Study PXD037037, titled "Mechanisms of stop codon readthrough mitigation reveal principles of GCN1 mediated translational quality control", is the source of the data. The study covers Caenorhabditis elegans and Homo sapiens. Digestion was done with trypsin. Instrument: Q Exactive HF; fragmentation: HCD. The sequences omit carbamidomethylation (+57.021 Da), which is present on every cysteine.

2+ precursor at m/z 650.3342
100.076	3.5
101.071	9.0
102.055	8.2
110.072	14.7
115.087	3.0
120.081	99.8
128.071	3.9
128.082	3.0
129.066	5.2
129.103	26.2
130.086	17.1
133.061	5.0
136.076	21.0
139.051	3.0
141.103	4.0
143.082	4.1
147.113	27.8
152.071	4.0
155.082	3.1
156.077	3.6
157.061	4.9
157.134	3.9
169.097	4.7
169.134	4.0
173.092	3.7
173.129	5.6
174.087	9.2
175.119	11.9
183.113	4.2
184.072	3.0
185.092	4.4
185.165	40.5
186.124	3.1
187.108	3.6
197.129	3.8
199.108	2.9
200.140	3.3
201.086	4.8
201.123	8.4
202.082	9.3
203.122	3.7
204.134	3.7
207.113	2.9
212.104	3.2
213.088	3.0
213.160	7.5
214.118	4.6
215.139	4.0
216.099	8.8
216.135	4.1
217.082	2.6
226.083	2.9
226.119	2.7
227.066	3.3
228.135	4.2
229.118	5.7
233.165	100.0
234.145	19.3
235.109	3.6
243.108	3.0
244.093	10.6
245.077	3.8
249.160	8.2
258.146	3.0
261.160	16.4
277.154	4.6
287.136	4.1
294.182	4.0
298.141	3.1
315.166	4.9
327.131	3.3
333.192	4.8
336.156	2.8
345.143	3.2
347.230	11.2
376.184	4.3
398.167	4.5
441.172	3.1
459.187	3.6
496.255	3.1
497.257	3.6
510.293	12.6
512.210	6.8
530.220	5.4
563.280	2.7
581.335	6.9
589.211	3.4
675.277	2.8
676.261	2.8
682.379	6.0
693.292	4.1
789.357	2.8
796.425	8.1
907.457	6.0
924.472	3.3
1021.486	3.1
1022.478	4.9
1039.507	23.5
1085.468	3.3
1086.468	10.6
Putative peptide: FIDQNTAYLSK 0.99
Formula: C59H90N14O19; Monoisotopic mass: 1298.6507 Da; Mass error: +2.4 ppm; Explained intensity: 62%; Bonds covered: 9 of 10; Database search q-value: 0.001; Taxon: Caenorhabditis elegans; Neutral mass: 1298.654 Da; Specificity: one end was not made by the enzyme; Stretches of unproven order: F1-I2
Matched peaks: 233.165 -> a(2); 120.081 -> F immonium; 147.113 -> y(1); 129.103 -> y(1)-H2O; 1039.507 -> y(9); 136.076 -> Y immonium; 234.145 -> y(2); 130.086 -> y(1)-NH3; 261.160 -> b(2); 510.293 -> y(4); 347.230 -> y(3); 244.093 -> internal DQ; 101.071 -> Q immonium; 216.099 -> internal NT; 201.123 -> internal LS; 249.160 -> internal YL-CO; 796.425 -> y(7); 581.335 -> y(5); 907.457 -> y(8)-NH3; 682.379 -> y(6); 229.118 -> internal ID; 173.129 -> internal LS-CO; 1022.478 -> y(9)-NH3; 277.154 -> internal YL; 376.184 -> b(3); 183.113 -> internal LS-H2O; 216.135 -> y(2)-H2O; 287.136 -> internal NTA; 173.092 -> internal TA; 235.109 -> internal AY; 459.187 -> internal DQNT; 924.472 -> y(8); 1021.486 -> y(9)-H2O; 155.082 -> internal TA-H2O; 243.108 -> internal QN; 207.113 -> internal AY-CO; 336.156 -> internal TAY